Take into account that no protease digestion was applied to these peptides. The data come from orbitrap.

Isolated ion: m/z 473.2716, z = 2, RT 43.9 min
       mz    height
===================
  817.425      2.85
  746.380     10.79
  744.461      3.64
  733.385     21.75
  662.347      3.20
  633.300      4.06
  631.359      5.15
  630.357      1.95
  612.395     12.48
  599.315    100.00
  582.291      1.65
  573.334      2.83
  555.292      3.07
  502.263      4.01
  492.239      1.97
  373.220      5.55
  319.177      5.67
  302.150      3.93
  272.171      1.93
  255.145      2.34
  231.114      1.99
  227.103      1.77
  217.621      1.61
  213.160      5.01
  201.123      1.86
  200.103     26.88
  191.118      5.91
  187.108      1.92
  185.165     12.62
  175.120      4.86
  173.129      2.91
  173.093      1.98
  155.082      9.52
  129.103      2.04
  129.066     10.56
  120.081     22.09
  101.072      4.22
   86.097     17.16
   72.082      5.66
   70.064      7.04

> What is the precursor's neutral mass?
Take the m/z, subtract 1.00728, multiply what remains by 2, and you get 944.529 Da.

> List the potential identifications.
LVAGLSTER
Probability: 98%

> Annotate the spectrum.
72.082 Imm-V
86.097 Imm-L/I
175.120 y1
185.165 a2
213.160 b2
492.239 y4
662.347 y6
733.385 y7

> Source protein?
E3 ubiquitin-protein ligase listerin (LTN1, O94822), residues 389 to 397.

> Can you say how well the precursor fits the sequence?
The mass error is -0.5 ppm, as the calculated m/z is 473.2718.

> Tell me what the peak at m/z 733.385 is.
The ion at m/z 733.385 is y7, corresponding to the last 7 residues (AGLSTER), charge 1+.